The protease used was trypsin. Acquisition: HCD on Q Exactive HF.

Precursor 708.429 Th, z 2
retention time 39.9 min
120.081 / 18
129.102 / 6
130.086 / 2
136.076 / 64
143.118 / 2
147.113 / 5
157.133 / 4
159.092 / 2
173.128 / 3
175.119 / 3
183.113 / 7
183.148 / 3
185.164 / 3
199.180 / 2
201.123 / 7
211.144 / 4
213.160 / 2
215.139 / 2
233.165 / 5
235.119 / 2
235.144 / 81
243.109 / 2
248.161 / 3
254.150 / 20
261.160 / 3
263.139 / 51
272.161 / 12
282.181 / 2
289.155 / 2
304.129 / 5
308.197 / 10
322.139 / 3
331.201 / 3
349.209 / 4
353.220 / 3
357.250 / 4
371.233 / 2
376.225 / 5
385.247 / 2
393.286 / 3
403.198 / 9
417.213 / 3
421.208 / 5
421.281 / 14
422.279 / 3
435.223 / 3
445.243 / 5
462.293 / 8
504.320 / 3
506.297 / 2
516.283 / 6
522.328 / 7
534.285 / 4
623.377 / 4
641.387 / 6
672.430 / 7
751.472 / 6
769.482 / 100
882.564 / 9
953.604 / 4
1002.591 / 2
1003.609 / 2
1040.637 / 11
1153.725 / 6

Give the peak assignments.
y1+ +K	147.113
y2+ +T	248.161
y3+ +T	349.209
y4+ +L	462.293
y6+ +PI	672.430
y7+ +P	769.482
y7++	385.247
y8+ +I	882.564
y9+ +A	953.604
y10+ +S	1040.637
y11+ +I	1153.725
b2+ +YV	263.139
b3+ +I	376.225
y1-H2O+	129.102
y1-NH3+	130.086
y3-H2O+	331.201
y7-H2O+	751.472
b4-H2O+	445.243
b5-H2O+	516.283
a2+	235.144
int(IS-CO)	173.128
int(IS-H2O)	183.113
int(IP-CO)	183.148
int(VI-CO)	185.164
int(IS)	201.123
int(IP)	211.144
int(VI)	213.160
int(LT)	215.139
int(ISA-H2O)	254.150
int(ISA)	272.161
int(AIP)	282.181
int(IPP)	308.197
int(IPPI)	421.281
int(PPILT)	522.328
int(PPILTT)	623.377
imm Y	136.076

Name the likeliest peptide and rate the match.
  YVISAIPPILTTK (confidence 99%)

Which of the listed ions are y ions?
y1, y2, y3, y4, y6, y7, y8, y9, y10 and y11.

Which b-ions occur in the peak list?
b2 and b3.

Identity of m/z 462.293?
m/z 462.293 is due to y4+, that is, the last 4 residues (LTTK), charge 1+.

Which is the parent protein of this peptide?
Amine oxidase (MAOA, A0A8V0YBI7), residues 270 to 282 (other genes whose proteins hold it: 1).